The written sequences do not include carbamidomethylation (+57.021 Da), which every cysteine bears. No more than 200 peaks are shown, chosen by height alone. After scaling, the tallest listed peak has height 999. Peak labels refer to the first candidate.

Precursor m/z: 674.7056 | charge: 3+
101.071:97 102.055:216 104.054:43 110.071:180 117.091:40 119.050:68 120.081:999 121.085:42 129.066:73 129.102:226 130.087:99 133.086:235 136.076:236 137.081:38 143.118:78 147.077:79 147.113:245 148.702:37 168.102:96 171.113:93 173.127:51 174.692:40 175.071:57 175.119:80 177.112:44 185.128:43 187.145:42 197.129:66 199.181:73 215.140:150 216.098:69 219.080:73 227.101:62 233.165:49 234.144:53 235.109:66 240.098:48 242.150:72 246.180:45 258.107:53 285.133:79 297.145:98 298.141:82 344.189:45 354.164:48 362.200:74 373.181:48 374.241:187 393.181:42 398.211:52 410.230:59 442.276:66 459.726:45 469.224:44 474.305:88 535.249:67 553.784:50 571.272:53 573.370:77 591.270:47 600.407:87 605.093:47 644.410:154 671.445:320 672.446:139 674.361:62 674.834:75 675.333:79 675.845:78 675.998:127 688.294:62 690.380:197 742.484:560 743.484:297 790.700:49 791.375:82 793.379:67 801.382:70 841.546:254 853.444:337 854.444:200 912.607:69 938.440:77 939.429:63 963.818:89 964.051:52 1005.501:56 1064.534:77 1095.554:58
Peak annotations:
  102.055 imm(E)
  120.081 imm(F)
  121.085 imm(F) M+1
  129.102 y1-H2O
  130.087 y1-NH3
  147.077 a2
  147.113 y1
  175.071 b2
  242.150 internal AVA
  246.180 y2
  298.141 internal PEA
  374.241 y4
  571.272 b6
  600.407 y6
  671.445 y7
  672.446 y7 M+1
  742.484 y8
  743.484 y8 M+1
  841.546 y9
Top candidate: SSPEAVTGFSFAVAALLGAVK
Confidence: 0.90
PTMs: none
Precursor error: +5.7 ppm
Bond coverage: 9 of 20
Protein match: HEAT repeat-containing protein 5A (HEATR5A, Q86XA9)
Location: 494-514
Precursor neutral mass: 2021.095 Da
Residues the ladder does not order: P3-V6, T7-A12, G18-A19

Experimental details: The material is from Homo sapiens. Sample conditions: material: cell line; strain: A2780CP70. Peptides were produced with trypsin as the protease. Fragmentation mode: HCD.